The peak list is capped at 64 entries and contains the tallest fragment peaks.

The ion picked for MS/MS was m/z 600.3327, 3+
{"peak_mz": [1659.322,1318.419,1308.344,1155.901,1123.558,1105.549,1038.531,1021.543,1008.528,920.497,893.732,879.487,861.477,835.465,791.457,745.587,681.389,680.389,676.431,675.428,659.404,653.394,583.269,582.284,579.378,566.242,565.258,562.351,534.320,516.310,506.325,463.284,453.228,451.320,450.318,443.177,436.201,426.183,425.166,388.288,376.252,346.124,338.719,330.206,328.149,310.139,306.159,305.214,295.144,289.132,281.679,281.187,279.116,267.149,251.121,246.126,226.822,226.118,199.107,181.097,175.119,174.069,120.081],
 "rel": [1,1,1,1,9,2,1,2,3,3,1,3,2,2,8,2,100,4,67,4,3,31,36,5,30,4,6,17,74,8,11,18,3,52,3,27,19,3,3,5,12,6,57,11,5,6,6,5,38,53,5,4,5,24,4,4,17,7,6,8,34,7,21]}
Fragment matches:
120.081: imm. F
181.097: PT-H2O internal
199.107: PT internal
226.118: PQ internal
281.679: y2-NH3++
305.214: whole tag
310.139: PTE-H2O internal
328.149: PTE internal
330.206: y3-NH3++
338.719: y3++
346.124: TED internal
376.252: b1
443.177: PTED internal
451.320: y1
463.284: b2
506.325: a3
516.310: b3-H2O
534.320: b3
562.351: y2-NH3
579.378: y2
653.394: a4
659.404: y3-NH3
676.431: y3
681.389: b4
791.457: y4
861.477: b6-H2O
879.487: b6
920.497: y5
1008.528: b7
1021.543: y6
1105.549: b8-H2O
1123.558: b8
Best candidate: [+304.2071]-ASAFPTEDPQK[+304.2071]
Match confidence: 99%
Formula: C68[13C]14H129N15[15N]4O25
Bond coverage: 10 of 10
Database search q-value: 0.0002
Measured neutral mass: 1797.976 Da

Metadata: Digested with trypsin. Instrument for these spectra: Orbitrap Fusion Lumos.